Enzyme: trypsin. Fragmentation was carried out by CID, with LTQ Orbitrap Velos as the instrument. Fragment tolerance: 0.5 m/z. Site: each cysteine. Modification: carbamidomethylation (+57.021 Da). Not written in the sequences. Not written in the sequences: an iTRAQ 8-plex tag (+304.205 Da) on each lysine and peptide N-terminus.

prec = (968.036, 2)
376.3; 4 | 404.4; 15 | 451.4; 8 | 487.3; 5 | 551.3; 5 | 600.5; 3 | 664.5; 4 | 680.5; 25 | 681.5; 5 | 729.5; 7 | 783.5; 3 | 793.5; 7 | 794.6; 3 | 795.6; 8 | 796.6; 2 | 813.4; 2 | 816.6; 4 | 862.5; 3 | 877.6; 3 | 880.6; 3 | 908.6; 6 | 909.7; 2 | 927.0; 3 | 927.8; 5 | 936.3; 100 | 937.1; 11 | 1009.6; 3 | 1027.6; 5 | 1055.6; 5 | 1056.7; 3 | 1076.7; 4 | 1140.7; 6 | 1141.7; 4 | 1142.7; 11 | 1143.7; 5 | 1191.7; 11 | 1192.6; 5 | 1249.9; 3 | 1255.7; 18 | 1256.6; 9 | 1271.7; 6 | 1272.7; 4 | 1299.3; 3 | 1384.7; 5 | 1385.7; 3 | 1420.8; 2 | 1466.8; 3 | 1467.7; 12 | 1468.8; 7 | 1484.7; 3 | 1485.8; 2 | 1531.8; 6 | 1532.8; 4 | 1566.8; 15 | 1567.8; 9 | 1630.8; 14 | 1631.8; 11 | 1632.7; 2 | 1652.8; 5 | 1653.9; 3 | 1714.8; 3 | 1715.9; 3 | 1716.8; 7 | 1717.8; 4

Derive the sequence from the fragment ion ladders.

Converting the precursor at m/z 968.036 (2+) to neutral mass gives 1934.057 Da.

Series: y; read from: C-terminus; start: water plus a proton (19.018):
y1 451.4: +432.4 = K(+304.21)
y3 680.5: +229.1 = tentatively D + N, or Q + T, order unknown
y4 795.6: +115.1 = D
y5 908.6: +113.0 = L/I
y6 1055.6: +147.0 = F
y7 1142.7: +87.1 = S
y8 1271.7: +129.0 = E
y9 1384.7: +113.0 = L/I
y10 1531.8: +147.1 = a mass that would fit F, or M(+15.99)
From: last y ion; to: whole peptide (MH+); difference: 403.3 = V with the terminal +304.21

b-ion ladder, read starting at the N-terminus, from a single proton (1.007):
b1 404.4: +403.4 = V with the terminal +304.21
b2 551.3: +146.9 = a mass that would fit F, or M(+15.99)
b3 664.5: +113.2 = L/I
b4 793.5: +129.0 = E
b5 880.6: +87.1 = S
b6 1027.6: +147.0 = F
b7 1140.7: +113.1 = L/I
b8 1255.7: +115.0 = D
b10 1484.7: +229.0 = tentatively D + N, or Q + T, order unknown
Whole peptide (MH+, less water) minus the last b ion: 432.4 = K(+304.21)

That gives V[146.9]LESFLD[229.0]K; these steps do not settle the rest. I and L are not distinguished.

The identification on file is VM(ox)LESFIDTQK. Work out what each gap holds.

The gap of 146.9 is M(ox), calculated 147.035.
The gap of 229.0 is TQ, calculated 229.106.
The peptide's calculated mass is 1934.064 Da.

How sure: 99%
Fragment annotation: y1 +K = 451.4; y3 +TQ = 680.5; y4 +D = 795.6; y5 +I = 908.6; y6 +F = 1055.6; y7 +S = 1142.7; y8 +E = 1271.7; y9 +L = 1384.7; y10 +M(ox) = 1531.8; b1 +V = 404.4; b2 +M(ox) = 551.3; b3 +L = 664.5; b4 +E = 793.5; b5 +S = 880.6; b6 +F = 1027.6; b7 +I = 1140.7; b8 +D = 1255.7; b10 +TQ = 1484.7; b5-18 = 862.5; b6-18 = 1009.6; b10-18 = 1466.8; b10-17 = 1467.7; a1 = 376.3; y3 isotope = 681.5; b4 isotope = 794.6; y4 isotope = 796.6; y5 isotope = 909.7; y6 isotope = 1056.7; b7 isotope = 1141.7; y7 isotope = 1143.7; b8 isotope = 1256.6; y8 isotope = 1272.7; y9 isotope = 1385.7; b10-17 isotope = 1468.8; b10 isotope = 1485.8; y10 isotope = 1532.8